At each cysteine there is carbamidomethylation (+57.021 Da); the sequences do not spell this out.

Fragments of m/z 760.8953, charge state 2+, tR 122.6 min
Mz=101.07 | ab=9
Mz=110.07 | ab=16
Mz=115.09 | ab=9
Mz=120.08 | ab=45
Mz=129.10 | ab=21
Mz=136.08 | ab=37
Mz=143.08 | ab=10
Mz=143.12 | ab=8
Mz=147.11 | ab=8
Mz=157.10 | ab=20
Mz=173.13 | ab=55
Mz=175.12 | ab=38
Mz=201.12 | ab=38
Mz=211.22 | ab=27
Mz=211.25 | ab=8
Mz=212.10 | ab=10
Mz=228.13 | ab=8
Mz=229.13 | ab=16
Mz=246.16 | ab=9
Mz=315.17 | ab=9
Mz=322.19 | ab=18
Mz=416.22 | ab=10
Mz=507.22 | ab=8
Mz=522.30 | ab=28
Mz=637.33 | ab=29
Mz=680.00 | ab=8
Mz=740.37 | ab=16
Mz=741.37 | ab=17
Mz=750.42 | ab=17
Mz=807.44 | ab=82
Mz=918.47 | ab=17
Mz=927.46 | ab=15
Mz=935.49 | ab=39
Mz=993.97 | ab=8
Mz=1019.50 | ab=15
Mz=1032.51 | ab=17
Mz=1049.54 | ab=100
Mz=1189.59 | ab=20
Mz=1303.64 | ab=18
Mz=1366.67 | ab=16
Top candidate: SLNR(+0.98)NQGLDSLFR
Conf.: 99%
Modified residues: citrullination on R4
Molecular formula: C64H105N21O22
Error: +1.1 ppm
Backbone bonds with an ion: 10 of 12
Species: Homo sapiens
Labelled peaks:
Mz=101.07 | ab=9 | ann=Imm-Q
Mz=110.07 | ab=16 | ann=none
Mz=115.09 | ab=9 | ann=none
Mz=120.08 | ab=45 | ann=Imm-F
Mz=129.10 | ab=21 | ann=none
Mz=136.08 | ab=37 | ann=none
Mz=143.08 | ab=10 | ann=none
Mz=143.12 | ab=8 | ann=none
Mz=147.11 | ab=8 | ann=none
Mz=157.10 | ab=20 | ann=none
Mz=173.13 | ab=55 | ann=a2
Mz=175.12 | ab=38 | ann=y1
Mz=201.12 | ab=38 | ann=b2
Mz=211.22 | ab=27 | ann=none
Mz=211.25 | ab=8 | ann=none
Mz=212.10 | ab=10 | ann=none
Mz=228.13 | ab=8 | ann=internal-LN
Mz=229.13 | ab=16 | ann=none
Mz=246.16 | ab=9 | ann=none
Mz=315.17 | ab=9 | ann=b3
Mz=322.19 | ab=18 | ann=y2
Mz=416.22 | ab=10 | ann=none
Mz=507.22 | ab=8 | ann=none
Mz=522.30 | ab=28 | ann=y4
Mz=637.33 | ab=29 | ann=y5
Mz=680.00 | ab=8 | ann=none
Mz=740.37 | ab=16 | ann=none
Mz=741.37 | ab=17 | ann=none
Mz=750.42 | ab=17 | ann=y6
Mz=807.44 | ab=82 | ann=y7
Mz=918.47 | ab=17 | ann=y8-NH3
Mz=927.46 | ab=15 | ann=none
Mz=935.49 | ab=39 | ann=y8
Mz=993.97 | ab=8 | ann=none
Mz=1019.50 | ab=15 | ann=none
Mz=1032.51 | ab=17 | ann=y9-NH3
Mz=1049.54 | ab=100 | ann=y9
Mz=1189.59 | ab=20 | ann=y10-NH3
Mz=1303.64 | ab=18 | ann=y11-NH3
Mz=1366.67 | ab=16 | ann=none

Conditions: The biological material was derived from Homo sapiens. Sample conditions: material: stimulated saliva; extract: LysC and trypsin digest; method: nano-LC C18 reversed phase, Q Exactive HF, top12 DDA HCD. Digestion of the proteins employed trypsin. Method used for fragmentation: HCD.